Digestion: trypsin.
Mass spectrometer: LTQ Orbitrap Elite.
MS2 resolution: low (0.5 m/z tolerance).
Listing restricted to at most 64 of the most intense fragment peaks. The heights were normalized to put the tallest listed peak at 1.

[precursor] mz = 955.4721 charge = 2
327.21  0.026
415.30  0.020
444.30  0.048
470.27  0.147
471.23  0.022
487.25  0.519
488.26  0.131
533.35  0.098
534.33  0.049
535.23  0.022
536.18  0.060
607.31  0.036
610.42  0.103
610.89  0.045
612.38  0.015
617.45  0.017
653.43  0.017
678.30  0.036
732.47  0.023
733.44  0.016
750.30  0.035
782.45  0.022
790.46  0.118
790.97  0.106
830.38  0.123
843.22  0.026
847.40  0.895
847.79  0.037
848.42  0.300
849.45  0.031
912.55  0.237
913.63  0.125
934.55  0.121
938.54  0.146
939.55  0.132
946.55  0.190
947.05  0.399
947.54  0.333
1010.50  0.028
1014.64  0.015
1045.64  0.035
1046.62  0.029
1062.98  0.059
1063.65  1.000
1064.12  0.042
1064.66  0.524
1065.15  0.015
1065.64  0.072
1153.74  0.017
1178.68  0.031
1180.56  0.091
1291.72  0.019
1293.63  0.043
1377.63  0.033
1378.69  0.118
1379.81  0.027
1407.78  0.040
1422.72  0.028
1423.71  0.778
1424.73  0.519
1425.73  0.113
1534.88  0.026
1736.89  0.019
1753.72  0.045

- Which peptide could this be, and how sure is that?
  {"RNTDGSTDYGILQINSR": 0.99}

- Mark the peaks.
  470.27 b4-NH3, 487.25 b4, 488.26 b4 13C, 617.45 y5, 732.47 b7, 830.38 b8-NH3, 847.40 b8, 946.55 precursor-H2O(2+), 1010.50 b9, 1045.64 y9-H2O, 1063.65 y9, 1178.68 y10, 1180.56 b11, 1293.63 b12, 1423.71 y13, 1424.73 y13 13C, 1534.88 b14, 1736.89 y16-NH3, 1753.72 y16

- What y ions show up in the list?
  y5, y9, y10, y13 and y16.

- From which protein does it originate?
  Lysozyme C (LYZ, P00698, Gallus gallus), residues 63 to 79.

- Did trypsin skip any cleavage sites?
  Yes: after R1 (1 in all).

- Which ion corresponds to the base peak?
  At m/z 1063.65 the ion is y9, which denotes the last 9 residues (YGILQINSR), charge 1+.